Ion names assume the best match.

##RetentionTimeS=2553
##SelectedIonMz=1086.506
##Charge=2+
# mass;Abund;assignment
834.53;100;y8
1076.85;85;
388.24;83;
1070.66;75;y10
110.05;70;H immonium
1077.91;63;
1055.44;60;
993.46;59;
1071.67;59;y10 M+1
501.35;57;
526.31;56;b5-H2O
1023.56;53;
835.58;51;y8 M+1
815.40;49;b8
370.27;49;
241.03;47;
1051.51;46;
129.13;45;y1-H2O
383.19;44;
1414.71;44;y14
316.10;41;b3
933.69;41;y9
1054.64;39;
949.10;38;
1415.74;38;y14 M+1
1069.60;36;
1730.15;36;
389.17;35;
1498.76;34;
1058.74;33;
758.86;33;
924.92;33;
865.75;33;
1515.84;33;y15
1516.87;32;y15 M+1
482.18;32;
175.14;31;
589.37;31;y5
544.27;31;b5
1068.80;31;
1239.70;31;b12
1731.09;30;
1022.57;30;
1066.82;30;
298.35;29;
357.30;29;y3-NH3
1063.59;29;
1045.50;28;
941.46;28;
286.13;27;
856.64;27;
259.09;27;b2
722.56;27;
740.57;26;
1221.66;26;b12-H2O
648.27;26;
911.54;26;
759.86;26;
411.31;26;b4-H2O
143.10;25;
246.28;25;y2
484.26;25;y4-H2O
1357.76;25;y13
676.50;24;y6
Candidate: EEGLDLTGGDDHVGTSSQQVK
Reliability: almost certain
Next best: none
Chemical formula: C88H142N26O38
Bond coverage: 12 of 20
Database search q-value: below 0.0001
Protein: Cyclic nucleotide-binding domain-containing protein (TGME49_295850, A0A125YQM1)
Protein positions: 250-270
Order not fixed by the main ion series: L4-D5, G9-D11, G14-T15, S17-Q19, V20-K21

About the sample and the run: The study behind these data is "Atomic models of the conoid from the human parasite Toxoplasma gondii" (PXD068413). The sample material stems from Toxoplasma gondii. Digestion of the proteins employed trypsin. Spectrometer: Orbitrap Eclipse. Fragment m/z values are accurate only to about 0.5.